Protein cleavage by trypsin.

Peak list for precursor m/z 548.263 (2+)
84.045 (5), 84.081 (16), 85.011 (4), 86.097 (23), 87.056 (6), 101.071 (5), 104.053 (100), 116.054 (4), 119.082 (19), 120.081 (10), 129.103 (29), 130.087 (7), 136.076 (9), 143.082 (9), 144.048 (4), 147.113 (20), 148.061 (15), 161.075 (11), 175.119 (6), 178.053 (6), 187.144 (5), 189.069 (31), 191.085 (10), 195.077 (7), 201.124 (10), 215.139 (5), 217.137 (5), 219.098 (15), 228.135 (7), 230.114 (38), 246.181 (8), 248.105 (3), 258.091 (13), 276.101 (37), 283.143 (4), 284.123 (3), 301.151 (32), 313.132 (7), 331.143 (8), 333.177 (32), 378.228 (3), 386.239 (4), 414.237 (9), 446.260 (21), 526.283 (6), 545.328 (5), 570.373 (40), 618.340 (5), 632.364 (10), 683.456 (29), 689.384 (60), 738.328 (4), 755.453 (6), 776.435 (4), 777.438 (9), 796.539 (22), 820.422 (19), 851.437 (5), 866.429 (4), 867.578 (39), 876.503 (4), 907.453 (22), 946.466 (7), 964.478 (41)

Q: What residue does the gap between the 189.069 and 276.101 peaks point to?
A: Peak-to-peak difference 87.032; matches serine (S), residue mass 87.032.

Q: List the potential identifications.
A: MGSMGSVIGEK (99%)

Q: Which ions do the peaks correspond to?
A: 104.053: immonium M; 689.384: y7; 964.478: y10; 276.101: b3; 333.177: y3; 189.069: b2; 129.103: y1-18; 86.097: immonium L/I; 907.453: y9; 446.260: y4; 147.113: y1; 820.422: y8; 84.081: immonium K-17; 258.091: b3-18; 161.075: a2; 632.364: y6; 946.466: y10-18; 130.087: y1-17; 84.045: immonium E-18; 545.328: y5; 248.105: a3
Likely also present: TQAILPLRGK, charge 2, m/z 548.85; its peaks: 230.114: b2; 301.151: b3; 414.237: b4; 570.373: y5; 683.456: y6; 796.539: y7; 867.578: y8